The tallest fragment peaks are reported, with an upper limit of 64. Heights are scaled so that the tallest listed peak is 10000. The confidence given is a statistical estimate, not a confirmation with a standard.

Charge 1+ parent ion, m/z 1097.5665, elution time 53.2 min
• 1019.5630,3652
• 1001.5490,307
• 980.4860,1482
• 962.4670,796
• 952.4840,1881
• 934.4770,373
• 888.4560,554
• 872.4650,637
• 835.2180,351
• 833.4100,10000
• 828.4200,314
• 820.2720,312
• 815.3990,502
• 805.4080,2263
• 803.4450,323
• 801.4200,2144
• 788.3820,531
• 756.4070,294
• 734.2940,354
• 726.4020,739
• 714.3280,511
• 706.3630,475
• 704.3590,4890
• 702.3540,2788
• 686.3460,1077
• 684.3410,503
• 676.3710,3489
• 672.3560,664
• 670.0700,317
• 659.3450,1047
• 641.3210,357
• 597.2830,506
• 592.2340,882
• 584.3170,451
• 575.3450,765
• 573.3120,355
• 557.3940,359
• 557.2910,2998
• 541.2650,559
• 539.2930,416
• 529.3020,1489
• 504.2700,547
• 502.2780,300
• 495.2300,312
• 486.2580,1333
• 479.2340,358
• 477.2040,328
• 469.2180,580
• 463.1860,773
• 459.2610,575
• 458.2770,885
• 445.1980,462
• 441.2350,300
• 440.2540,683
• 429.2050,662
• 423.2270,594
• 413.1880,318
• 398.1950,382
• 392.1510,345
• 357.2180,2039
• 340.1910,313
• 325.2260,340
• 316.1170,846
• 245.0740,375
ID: KLDEAFEFV
Reliability: near certain
Runners-up: n/a
Molecular formula: C52H76N10O16; Intensity explained: 59%; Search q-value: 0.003; Organism: Homo sapiens; Observed mass: 1096.559 Da; Order not fixed by the main ion series: K1-D3
What each peak is: 245.0740 is int(DE); 316.1170 is int(DEA); 357.2180 is b3; 429.2050 is int(LDEA); 463.1860 is int(DEAF); 469.2180 is b4-NH3; 477.2040 is int(EAFE); 486.2580 is b4; 495.2300 is int(AFEF); 529.3020 is a5; 539.2930 is b5-H2O; 541.2650 is y4; 557.2910 is b5; 676.3710 is a6; 686.3460 is b6-H2O; 704.3590 is b6; 805.4080 is a7; 815.3990 is b7-H2O; 833.4100 is b7; 952.4840 is a8; 962.4670 is b8-H2O; 980.4860 is b8

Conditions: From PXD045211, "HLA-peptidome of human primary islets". Sample source (organism): Homo sapiens. The study asks how interferon-alpha changes the HLA class I peptide repertoire presented by pancreatic beta cells, relevant to type 1 diabetes. This dataset holds the validation arm: HLA-I-bound peptides eluted from untreated primary human islet preparations from two non-diabetic donors, each injected twice. Sample details: material: pancreatic islets; clinical group: non-diabetic donor; treatment: none (untreated); extract: HLA class I-bound peptides (W6/32 immunoprecipitation). Data were acquired on peptides that had not been treated with a protease. MS instrument: timsTOF SCP.